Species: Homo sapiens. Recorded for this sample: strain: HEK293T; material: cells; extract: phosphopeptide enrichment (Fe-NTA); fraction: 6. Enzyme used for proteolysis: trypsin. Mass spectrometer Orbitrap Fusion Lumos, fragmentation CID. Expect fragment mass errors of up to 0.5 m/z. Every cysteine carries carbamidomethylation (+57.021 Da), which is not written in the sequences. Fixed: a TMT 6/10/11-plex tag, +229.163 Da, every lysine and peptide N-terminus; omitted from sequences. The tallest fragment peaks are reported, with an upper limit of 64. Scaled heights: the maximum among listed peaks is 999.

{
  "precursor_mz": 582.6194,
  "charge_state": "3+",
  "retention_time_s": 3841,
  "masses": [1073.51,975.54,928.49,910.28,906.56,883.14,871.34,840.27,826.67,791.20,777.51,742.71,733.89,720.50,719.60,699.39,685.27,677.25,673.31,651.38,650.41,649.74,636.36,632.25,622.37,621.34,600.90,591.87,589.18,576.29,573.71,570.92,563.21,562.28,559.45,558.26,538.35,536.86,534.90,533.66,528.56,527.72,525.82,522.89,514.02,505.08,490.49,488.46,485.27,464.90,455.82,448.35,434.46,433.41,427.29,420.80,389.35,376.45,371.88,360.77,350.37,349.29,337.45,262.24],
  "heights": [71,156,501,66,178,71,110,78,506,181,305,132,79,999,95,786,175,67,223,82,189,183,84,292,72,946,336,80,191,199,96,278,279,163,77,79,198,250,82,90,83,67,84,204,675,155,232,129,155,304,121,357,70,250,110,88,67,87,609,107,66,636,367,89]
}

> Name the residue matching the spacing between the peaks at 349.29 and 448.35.
The gap is 99.06, which matches valine (V), residue mass 99.07.

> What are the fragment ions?
y2	262.24
y3	349.29
y4	448.35
y5	576.29
y6	673.31
y6++	337.45
y7	840.27
y7++	420.80
y8++	485.27
y9++	514.02
y10++	563.21
b2	490.49
b3	621.34
b4	720.50
b5	777.51
b5++	389.35
b6	906.56
b7	1073.51
b10++	699.39
y5-H2O	558.26
y7-H3PO4++	371.88
y9-H3PO4++	464.90
b7-H3PO4	975.54
b7-H3PO4++	488.46
b8-H3PO4++	536.86
b9-H3PO4++	600.90
b11-H2O++	733.89
y3 iso1	350.37
b3 iso1	622.37

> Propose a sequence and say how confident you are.
#1 IFMVGES(+79.97)PQVSSR (very strong)

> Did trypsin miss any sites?
Missed cleavages: none.

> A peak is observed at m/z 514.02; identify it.
m/z 514.02 is labelled y9++, which refers to the last 9 residues (GESPQVSSR), charge 2+.

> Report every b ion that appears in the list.
b2, b3, b4, b5, b6, b7 and b10.

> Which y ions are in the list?
y2, y3, y4, y5, y6, y7, y8, y9 and y10.